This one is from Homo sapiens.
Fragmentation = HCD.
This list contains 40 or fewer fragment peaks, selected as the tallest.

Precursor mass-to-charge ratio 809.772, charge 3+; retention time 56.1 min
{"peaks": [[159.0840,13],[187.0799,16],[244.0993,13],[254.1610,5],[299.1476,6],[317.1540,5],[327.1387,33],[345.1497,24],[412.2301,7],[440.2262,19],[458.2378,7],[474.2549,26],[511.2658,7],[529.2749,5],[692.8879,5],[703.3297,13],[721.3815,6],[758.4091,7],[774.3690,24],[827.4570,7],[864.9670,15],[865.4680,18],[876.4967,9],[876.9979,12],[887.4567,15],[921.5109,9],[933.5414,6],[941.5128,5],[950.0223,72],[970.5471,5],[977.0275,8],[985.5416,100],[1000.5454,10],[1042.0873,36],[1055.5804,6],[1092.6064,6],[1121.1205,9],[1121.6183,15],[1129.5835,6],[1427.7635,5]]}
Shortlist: {"DAGTIAGLNVLRIINEPTAAAIAY": "very likely"}
Modified residues: none
Calculated monoisotopic mass: 2426.3169 Da
Source protein: Heat shock cognate 71 kDa protein (HSPA8, P11142)
Residues: 160-183
Organism: Homo sapiens
Residues whose order the peaks leave open: D1-A2, N9-V10, L11-Y24
Ions assigned:
  758.4091 y14++
  864.9670 y16++
  921.5109 y17++
  950.0223 y18++
  985.5416 y19++
  1042.0873 y20++
  1092.6064 y21++
  1121.1205 y22++
  941.5128 y18-NH3++
  977.0275 y19-NH3++
  865.4680 b17-H2O++
  1121.6183 y22++ isotope